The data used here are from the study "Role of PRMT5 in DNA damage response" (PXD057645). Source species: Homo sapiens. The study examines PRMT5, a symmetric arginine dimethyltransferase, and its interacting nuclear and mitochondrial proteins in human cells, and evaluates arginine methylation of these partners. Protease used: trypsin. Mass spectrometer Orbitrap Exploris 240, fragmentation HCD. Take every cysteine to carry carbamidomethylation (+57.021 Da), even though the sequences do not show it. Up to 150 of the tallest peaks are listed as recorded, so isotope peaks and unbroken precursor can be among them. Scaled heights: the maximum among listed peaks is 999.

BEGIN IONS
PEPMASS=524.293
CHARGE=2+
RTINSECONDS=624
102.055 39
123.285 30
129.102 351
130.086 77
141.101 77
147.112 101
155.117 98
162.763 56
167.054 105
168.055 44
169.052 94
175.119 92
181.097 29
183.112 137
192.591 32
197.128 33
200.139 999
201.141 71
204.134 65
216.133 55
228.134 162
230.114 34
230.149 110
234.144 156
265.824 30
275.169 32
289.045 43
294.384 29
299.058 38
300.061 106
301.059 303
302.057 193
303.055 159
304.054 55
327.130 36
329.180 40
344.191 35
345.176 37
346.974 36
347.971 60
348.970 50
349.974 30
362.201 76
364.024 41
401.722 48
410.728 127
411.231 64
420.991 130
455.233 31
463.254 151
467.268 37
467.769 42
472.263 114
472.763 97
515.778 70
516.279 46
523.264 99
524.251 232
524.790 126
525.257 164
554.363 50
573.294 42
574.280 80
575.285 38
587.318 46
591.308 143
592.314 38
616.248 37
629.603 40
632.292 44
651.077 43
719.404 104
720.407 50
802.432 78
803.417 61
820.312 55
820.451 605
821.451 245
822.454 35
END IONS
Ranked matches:
1. NITKQTQSK | very high
PTMs: none; Elemental formula: C43H78N14O16; Calculated monoisotopic mass: 1046.5720 Da; Measured neutral mass: 1046.571 Da; Order not fixed by the main ion series: none
Annotation: y1 at 147.112, y2 at 234.144, y3 at 362.201, y4 at 463.254, y5 at 591.308, y6 at 719.404, y7 at 820.451, y7(2+) at 410.728, y8(2+) at 467.268, b2 at 228.134, b3 at 329.180, y1-H2O at 129.102, y1-NH3 at 130.086, y2-H2O at 216.133, y3-H2O at 344.191, y3-NH3 at 345.176, y5-H2O at 573.294, y5-NH3 at 574.280, y7-H2O at 802.432, y7-NH3 at 803.417, y7-H2O(2+) at 401.722, a2 at 200.139, prec-NH3(2+) at 515.778, int QT at 230.114, int TK at 230.149, a2 M+1 at 201.141, y7(2+) M+1 at 411.231, y8(2+) M+1 at 467.769, prec-NH3(2+) M+1 at 516.279, y5-NH3 M+1 at 575.285, y5 M+1 at 592.314, y6 M+1 at 720.407, y7 M+1 at 821.451, y7 M+2 at 822.454